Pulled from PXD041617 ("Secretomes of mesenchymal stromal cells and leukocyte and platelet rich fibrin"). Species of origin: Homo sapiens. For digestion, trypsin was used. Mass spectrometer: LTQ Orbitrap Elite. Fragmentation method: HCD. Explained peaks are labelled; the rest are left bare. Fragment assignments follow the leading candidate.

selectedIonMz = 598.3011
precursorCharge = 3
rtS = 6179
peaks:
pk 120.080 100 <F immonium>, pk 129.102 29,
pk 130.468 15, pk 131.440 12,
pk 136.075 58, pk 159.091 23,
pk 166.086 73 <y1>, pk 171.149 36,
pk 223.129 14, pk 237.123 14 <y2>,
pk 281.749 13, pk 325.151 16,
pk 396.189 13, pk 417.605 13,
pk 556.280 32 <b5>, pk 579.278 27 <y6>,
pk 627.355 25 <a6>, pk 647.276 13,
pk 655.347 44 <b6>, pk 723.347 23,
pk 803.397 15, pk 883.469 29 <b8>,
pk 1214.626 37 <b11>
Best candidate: SRPSQVLDSPFPTGSAF - good, 90%
Chemical formula: C80H121N21O26 | Precursor mass error: +1.3 ppm | Cleavages seen: 6 of 16 | From protein: Integrin alpha-IIb (ITGA2B, P08514) | Position in protein: 432-448 | Order taken from the database: S1-Q5, L7-D8, S9-F11, P12-S15